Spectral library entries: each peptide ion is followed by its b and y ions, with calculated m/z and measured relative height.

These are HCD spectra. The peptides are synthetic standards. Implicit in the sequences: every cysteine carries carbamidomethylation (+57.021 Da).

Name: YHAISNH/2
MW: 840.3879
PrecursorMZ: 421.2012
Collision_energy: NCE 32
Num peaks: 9
156.077 80 y1+
270.120 17 y2+
301.130 100 b2+
339.670 58 y6++
357.152 35 y3+
372.167 24 b3+
470.236 21 y4+
485.251 5 b4+
541.273 47 y5+

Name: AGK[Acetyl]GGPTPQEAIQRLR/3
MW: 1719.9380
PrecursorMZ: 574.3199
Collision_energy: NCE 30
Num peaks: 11
129.066 1 b2+
175.119 1 y1+
299.171 11 b3+
413.214 1 b5+
555.823 6 y9++
606.346 1 y10++
654.873 17 y11++
683.383 23 y12++
711.894 100 y13++
796.947 4 y14++
825.458 2 y15++

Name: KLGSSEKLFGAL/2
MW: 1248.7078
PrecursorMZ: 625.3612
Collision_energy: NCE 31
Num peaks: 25
132.102 28 y1+
203.139 23 y2+
242.186 28 b2+
260.160 11 y3+
299.208 8 b3+
386.240 6 b4+
407.229 17 y4+
422.250 6 b8++
473.272 8 b5+
495.785 23 b9++
520.313 6 y5+
524.295 13 b10++
559.814 40 b11++
602.314 62 b6+
648.408 17 y6+
730.409 32 b7+
777.451 6 y7+
843.493 36 b8+
864.483 13 y8+
951.515 11 y9+
990.562 47 b9+
1008.536 100 y10+
1047.583 11 b10+
1118.620 8 b11+
1121.620 59 y11+